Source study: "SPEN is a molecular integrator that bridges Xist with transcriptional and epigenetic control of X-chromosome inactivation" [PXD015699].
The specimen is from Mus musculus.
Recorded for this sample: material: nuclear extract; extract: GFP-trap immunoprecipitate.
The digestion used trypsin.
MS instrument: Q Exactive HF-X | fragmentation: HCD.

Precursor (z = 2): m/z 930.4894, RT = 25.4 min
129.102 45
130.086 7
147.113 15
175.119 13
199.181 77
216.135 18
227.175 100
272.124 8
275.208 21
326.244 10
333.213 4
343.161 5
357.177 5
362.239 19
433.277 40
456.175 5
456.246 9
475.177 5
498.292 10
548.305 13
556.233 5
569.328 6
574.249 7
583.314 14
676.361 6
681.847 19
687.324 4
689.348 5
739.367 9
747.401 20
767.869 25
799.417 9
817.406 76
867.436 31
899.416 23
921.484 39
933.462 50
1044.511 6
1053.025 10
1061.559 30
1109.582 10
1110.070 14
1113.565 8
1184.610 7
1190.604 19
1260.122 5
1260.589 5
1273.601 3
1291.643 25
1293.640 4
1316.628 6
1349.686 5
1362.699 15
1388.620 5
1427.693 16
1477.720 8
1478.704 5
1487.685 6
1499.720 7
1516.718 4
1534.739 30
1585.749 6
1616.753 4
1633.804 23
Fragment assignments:
- 147.113: y(1) +K
- 275.208: y(2) +K
- 362.239: y(3) +S
- 433.277: y(4) +A
- 548.305: y(5) +D
- 676.361: y(6) +Q
- 747.401: y(7) +A
- 933.462: y(9) +GE
- 1061.559: y(10) +K
- 1190.604: y(11) +E
- 1291.643: y(12) +T
- 1362.699: y(13) +A
- 681.847: y(13)^2
- 1477.720: y(14) +D
- 739.367: y(14)^2
- 1534.739: y(15) +G
- 767.869: y(15)^2
- 1633.804: y(16) +V
- 817.406: y(16)^2
- 227.175: b(2) +II
- 326.244: b(3) +V
- 498.292: b(5) +GD
- 569.328: b(6) +A
- 799.417: b(8) +TE
- 1113.565: b(11) +KGE
- 1184.610: b(12) +A
- 1427.693: b(14) +QD
- 129.102: y(1)-18
- 130.086: y(1)-17
- 1516.718: y(15)-18
- 199.181: a(2)
- 921.484: parent-18^2
- 216.135: int SK
- 272.124: int VGD
- 343.161: int VGDA
Possible peptides:
* IIVGDATEKGEAQDASKK [0.99]
Intensity explained: 78%; Cleavages seen: 15 of 17; Source protein: Splicing factor 45 (Rbm17, Q8JZX4); Position in protein: 277-294